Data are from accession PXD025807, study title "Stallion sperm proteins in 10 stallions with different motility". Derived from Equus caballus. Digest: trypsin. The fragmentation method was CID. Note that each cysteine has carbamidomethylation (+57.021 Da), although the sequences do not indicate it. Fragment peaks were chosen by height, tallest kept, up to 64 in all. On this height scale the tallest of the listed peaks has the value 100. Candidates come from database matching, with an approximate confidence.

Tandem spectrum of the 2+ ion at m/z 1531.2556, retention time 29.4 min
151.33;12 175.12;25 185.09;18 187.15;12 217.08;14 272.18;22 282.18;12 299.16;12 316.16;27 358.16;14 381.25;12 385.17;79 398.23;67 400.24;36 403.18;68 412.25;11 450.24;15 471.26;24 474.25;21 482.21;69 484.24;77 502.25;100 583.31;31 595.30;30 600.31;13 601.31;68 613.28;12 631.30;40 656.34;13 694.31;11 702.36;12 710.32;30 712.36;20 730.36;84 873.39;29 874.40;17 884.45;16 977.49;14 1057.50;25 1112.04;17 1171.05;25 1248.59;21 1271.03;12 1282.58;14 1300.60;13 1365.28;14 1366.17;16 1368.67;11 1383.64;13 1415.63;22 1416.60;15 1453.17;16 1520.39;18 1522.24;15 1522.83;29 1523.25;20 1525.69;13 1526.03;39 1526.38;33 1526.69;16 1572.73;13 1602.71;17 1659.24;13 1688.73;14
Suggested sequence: SVGSPFVVEATGAYLSLEETSSHIEAGAPR (0.60)
Interpreted peaks: y(4) = 400.24, y(1) = 175.12, y(5) = 471.26, y(2) = 272.18, b(9)-H2O = 884.45, y(26)++ = 1366.17, p-H2O++ = 1522.24, y(13) = 1383.64, b(7)-H2O = 656.34, y(6) = 600.31